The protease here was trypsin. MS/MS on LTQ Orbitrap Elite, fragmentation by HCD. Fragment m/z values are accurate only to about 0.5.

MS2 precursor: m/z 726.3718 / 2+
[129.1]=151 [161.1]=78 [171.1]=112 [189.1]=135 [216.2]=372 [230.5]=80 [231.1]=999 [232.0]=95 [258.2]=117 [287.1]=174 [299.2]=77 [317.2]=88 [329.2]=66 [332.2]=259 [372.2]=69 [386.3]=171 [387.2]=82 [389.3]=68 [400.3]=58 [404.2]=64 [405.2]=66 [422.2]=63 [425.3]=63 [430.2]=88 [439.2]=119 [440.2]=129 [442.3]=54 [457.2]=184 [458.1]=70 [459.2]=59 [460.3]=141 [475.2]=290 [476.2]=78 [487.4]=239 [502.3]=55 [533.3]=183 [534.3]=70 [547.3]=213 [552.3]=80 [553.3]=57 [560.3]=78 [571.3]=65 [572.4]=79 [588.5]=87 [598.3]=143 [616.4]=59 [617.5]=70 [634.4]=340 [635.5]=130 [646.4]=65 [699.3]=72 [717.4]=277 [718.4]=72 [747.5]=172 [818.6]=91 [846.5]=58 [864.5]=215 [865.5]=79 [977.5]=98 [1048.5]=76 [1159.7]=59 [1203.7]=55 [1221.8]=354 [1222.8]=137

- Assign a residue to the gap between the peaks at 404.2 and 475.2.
  That is a gap of 71.0, so it matches alanine (A) (residue mass 71.0).

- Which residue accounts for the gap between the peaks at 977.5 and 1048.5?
  The peaks are 71.0 apart, matching alanine (A) with residue mass 71.0.

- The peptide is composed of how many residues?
  Length: 14 residues.

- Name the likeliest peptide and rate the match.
  STSQAIFGLSKTPD - 99%

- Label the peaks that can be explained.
  231.1 y2
332.2 y3
460.3 y4
547.3 y5
864.5 y8
977.5 y9
1048.5 y10
189.1 b2
404.2 b4
475.2 b5
588.5 b6
1221.8 b12
442.3 y4-H2O
699.3 y7-H2O
846.5 y8-H2O
171.1 b2-H2O
258.2 b3-H2O
386.3 b4-H2O
457.2 b5-H2O
571.3 b6-NH3
1203.7 b12-H2O
161.1 a2
560.3 a6
476.2 b5 M+1
865.5 y8 M+1
1222.8 b12 M+1